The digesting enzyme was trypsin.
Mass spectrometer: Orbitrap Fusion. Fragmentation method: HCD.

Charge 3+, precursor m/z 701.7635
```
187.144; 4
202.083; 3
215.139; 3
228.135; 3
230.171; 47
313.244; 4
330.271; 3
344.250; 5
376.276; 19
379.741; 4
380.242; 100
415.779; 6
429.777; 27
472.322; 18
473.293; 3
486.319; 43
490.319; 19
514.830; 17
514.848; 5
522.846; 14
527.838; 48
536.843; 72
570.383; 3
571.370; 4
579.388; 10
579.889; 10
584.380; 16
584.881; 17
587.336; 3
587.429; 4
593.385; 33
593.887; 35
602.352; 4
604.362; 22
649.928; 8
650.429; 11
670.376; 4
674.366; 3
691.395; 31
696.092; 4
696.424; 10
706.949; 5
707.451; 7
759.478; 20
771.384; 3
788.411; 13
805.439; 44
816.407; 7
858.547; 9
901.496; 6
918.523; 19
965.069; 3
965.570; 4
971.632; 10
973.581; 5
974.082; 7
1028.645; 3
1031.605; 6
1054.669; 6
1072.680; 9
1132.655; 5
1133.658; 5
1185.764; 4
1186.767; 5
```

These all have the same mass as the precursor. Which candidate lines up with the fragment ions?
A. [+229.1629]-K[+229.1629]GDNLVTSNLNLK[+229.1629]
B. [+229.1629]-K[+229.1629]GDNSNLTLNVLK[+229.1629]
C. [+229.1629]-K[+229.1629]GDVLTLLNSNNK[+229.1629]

Chosen: C ([+229.1629]-K[+229.1629]GDVLTLLNSNNK[+229.1629]). Matched fragment ions of the b and y series: 4 for A, 4 for B and 21 for C.

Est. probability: 99%
Peak assignments: 380.242 [b3++] | 536.843 [b6++] | 527.838 [b6-H2O++] | 230.171 [whole tag] | 805.439 [y5+] | 486.319 [b5++] | 593.887 [b7++ 13C] | 593.385 [b7++] | 691.395 [y4+] | 429.777 [b4++] | 604.362 [y3+] | 759.478 [b3+] | 376.276 [y1+] | 918.523 [y6+] | 490.319 [y2+] | 584.881 [b7-H2O++ 13C] | 584.380 [b7-H2O++] | 788.411 [y5-NH3+] | 650.429 [b8++ 13C] | 971.632 [b5+] | 858.547 [b4+] | 1072.680 [b6+] | 649.928 [b8++] | 707.451 [b9++ 13C] | 1031.605 [y7+] | 1054.669 [b6-H2O+] | 901.496 [y6-NH3+] | 1133.658 [y8+ 13C] | 1132.655 [y8+] | 1186.767 [b7+ 13C] | 706.949 [b9++] | 1185.764 [b7+] | 587.429 [b1+] | 696.092 [parent-NH3+++] | 187.144 [int(LT-CO)] | 587.336 [y3-NH3+] | 202.083 [int(NS)] | 473.293 [y2-NH3+] | 215.139 [int(LT)] | 674.366 [y4-NH3+] | 228.135 [int(LN)]